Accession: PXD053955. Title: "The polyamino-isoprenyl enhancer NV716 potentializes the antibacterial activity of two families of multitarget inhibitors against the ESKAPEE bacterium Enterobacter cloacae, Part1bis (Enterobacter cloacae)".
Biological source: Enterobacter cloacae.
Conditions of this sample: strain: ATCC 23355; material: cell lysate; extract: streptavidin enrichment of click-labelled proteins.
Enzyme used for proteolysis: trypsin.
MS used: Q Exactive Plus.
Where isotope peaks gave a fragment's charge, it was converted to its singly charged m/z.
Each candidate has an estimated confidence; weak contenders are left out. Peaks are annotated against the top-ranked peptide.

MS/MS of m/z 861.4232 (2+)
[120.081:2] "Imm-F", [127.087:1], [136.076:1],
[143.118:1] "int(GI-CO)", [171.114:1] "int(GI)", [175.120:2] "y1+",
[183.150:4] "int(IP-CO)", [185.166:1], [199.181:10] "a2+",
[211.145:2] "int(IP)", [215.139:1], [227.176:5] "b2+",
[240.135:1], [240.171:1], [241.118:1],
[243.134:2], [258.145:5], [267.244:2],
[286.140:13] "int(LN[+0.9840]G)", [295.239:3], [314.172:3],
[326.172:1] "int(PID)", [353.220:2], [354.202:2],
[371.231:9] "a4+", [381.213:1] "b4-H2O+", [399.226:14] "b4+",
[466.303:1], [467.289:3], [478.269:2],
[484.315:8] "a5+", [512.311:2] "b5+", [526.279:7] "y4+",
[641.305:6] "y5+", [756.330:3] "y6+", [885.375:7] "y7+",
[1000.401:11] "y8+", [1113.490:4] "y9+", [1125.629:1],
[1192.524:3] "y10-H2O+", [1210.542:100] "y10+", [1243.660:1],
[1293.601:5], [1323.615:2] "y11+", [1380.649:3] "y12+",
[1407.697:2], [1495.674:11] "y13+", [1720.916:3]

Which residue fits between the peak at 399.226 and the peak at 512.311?
The distance between the peaks is 113.085, which fits the residue mass of leucine or isoleucine (L/I), 113.084.

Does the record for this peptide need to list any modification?
Yes, namely deamidation on N3.

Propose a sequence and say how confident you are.
LLN[+0.9840]GIPIDEDDFFGR, 0.99

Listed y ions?
y1, y4, y5, y6, y7, y8, y9, y10, y11, y12 and y13.

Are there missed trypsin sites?
No site was missed.